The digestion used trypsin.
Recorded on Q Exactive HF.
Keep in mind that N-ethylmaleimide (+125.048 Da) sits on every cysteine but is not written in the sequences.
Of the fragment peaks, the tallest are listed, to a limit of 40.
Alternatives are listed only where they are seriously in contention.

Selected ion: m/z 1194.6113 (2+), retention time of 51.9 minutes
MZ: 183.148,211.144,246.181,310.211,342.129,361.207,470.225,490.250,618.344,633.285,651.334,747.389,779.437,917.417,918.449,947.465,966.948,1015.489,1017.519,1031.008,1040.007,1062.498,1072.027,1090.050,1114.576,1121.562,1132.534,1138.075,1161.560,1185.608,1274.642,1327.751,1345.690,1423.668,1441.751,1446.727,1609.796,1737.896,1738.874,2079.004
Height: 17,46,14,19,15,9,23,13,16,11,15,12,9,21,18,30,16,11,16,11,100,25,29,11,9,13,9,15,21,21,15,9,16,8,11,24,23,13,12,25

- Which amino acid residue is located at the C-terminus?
  Lysine, symbol K.

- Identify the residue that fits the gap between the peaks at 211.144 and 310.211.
  The difference is 99.067, which corresponds to valine (V), residue mass 99.068.

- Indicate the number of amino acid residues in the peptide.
  The peptide is 21 residues long.

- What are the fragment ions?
  246.181,y2 +VK
361.207,y3 +D
490.250,y4 +E
618.344,y5 +K
747.389,y6 +E
947.465,y8 +AE
1062.498,y9 +D
1161.560,y10 +V
1274.642,y11 +L
1345.690,y12 +A
1446.727,y13 +T
1609.796,y14 +Y
1737.896,y15 +K
2079.004,y18 +PED
1040.007,y18++
1138.075,y20++ +PV
211.144,b2 +IP
310.211,b3 +V
651.334,b6 +PED
779.437,b7 +K
1114.576,b10 +YTA
1441.751,b13 +LVD
1072.027,b19++
1121.562,b20++ +V
918.449,y16-NH3++
1031.008,y18-H2O++
183.148,a2
1185.608,p-H2O++
342.129,internal PED
470.225,internal PEDK
633.285,internal PEDKY

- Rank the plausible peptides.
  IPVPEDKYTALVDAEEKEDVK - 0.99

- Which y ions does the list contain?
  y2, y3, y4, y5, y6, y8, y9, y10, y11, y12, y13, y14, y15, y18 and y20.

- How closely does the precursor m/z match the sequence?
  The m/z calculates to 1194.6127, so the error is -1.1 ppm.

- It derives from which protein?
  ATP synthase peripheral stalk subunit d, mitochondrial (Atp5pd, P31399), residues 79 to 99.